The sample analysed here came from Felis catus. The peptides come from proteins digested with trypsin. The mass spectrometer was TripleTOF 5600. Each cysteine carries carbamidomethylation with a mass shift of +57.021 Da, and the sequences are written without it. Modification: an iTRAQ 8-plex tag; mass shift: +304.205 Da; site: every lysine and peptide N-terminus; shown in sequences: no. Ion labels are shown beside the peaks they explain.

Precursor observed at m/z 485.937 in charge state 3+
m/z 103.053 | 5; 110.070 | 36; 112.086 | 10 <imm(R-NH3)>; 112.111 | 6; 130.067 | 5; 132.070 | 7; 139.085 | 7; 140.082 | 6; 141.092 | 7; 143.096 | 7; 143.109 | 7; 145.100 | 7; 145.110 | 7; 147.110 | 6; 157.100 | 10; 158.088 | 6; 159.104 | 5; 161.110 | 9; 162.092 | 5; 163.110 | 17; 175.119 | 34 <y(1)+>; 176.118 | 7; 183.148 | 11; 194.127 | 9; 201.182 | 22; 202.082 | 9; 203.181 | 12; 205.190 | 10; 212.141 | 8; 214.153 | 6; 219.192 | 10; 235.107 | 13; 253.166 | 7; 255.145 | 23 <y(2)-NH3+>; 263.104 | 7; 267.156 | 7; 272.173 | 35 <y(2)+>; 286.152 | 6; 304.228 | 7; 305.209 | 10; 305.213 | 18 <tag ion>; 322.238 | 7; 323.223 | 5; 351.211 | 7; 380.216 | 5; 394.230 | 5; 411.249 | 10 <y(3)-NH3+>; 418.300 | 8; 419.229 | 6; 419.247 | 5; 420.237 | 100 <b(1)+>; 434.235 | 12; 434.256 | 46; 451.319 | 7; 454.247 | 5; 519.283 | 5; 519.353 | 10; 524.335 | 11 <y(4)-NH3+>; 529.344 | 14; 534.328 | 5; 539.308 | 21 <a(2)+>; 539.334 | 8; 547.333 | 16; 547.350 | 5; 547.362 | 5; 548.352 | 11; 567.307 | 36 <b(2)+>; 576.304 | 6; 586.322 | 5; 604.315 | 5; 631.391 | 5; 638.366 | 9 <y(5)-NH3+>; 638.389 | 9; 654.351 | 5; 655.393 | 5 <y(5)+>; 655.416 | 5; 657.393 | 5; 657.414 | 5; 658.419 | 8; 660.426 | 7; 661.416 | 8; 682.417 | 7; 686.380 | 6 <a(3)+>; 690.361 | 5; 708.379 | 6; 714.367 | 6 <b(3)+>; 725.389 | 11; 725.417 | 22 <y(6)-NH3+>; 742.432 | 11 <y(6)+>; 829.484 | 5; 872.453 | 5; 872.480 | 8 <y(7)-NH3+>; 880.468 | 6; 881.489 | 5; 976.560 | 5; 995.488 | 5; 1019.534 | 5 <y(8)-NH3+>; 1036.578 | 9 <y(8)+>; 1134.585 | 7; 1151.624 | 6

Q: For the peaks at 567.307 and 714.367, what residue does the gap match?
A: Here the gap is 147.060, a match for phenylalanine (F) with its residue mass of 147.068.

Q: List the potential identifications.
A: DFFSNLRPR (very strong, 99%)

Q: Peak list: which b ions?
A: b1, b2 and b3.

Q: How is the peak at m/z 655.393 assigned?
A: m/z 655.393: y(5)+, the last 5 residues (NLRPR), charge 1+.